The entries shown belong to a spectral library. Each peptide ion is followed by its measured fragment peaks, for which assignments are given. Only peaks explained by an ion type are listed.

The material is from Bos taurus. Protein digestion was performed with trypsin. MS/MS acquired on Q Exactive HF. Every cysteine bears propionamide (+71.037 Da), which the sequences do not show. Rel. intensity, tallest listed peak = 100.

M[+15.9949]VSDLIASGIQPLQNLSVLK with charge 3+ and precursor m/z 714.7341
147.112 / 11% = y1
183.149 / 12% = int. PL-CO
211.144 / 11% = int. PL
219.117 / 10% = a2
228.133 / 9% = int. NL
242.148 / 12% = int. IQ
247.111 / 9% = b2
339.202 / 10% = int. IQP
359.260 / 7% = y3
429.234 / 7% = int. SDLI
446.299 / 10% = y4
506.315 / 11% = y9(2+)
562.251 / 11% = b5
675.334 / 20% = b6
746.370 / 14% = b7
801.489 / 12% = y7
872.423 / 13% = b9-H2O
890.421 / 17% = b9
914.564 / 8% = y8
1011.613 / 100% = y9
1122.645 / 13% = y10-NH3
ID confidence: 0.99